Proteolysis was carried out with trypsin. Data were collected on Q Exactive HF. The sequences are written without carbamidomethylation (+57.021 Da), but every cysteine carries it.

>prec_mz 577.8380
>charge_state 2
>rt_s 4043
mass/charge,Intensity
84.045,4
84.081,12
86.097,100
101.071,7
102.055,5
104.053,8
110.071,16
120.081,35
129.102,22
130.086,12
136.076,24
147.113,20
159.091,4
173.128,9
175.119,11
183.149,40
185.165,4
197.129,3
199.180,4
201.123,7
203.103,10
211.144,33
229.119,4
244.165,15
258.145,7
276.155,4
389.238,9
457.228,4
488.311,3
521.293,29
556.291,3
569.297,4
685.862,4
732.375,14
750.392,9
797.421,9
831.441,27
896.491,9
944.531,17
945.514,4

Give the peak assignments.
147.113  y1
276.155  y2
389.238  y3
488.311  y4
732.375  y6
831.441  y7
944.531  y8
521.293  y9++
211.144  b2
129.102  y1-H2O
130.086  y1-NH3
258.145  y2-H2O
183.149  a2
201.123  internal-EV-CO
229.119  internal-EV
457.228  internal-LVDE
84.045  immonium E-H2O
84.081  immonium K-NH3
86.097  immonium L/I
102.055  immonium E

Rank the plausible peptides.
LPLVDEVIEK
Confidence: 99%
Competing matches: none close

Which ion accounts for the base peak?
m/z 86.097 corresponds to immonium L/I, i.e. the immonium ion of leucine or isoleucine.

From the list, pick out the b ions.
b2.

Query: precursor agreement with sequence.
The deviation from the calculated m/z of 577.8370 is +1.7 ppm.